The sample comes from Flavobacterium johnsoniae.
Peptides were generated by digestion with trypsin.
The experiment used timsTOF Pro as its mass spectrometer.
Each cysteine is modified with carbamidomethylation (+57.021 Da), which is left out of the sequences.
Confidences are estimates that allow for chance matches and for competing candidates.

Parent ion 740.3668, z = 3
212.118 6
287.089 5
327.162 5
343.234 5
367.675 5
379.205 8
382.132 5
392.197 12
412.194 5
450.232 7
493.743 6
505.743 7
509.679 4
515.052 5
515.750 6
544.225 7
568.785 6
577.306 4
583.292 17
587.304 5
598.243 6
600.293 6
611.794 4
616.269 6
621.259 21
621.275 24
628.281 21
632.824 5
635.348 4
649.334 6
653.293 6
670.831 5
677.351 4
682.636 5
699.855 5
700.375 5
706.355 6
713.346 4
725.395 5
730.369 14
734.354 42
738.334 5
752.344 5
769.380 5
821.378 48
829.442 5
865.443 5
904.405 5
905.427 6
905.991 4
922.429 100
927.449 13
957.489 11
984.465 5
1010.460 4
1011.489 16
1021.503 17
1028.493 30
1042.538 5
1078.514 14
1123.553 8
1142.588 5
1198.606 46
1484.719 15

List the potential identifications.
SAFNAHIWTLGVTSLNDGGMK (99%)

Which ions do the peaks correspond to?
922.43 → y9
821.38 → y8
1198.61 → b11
734.35 → y7
1028.49 → b9
621.26 → y6
628.28 → b6
1021.50 → y10
1078.51 → y11
927.45 → b8
392.20 → y4
957.49 → y18++
1123.55 → b10-H2O
505.74 → b9-H2O++
649.33 → b12++
587.30 → y12-H2O++
699.86 → b13++
367.68 → y7++
904.41 → y9-H2O

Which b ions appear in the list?
b6, b8, b9, b11, b12 and b13.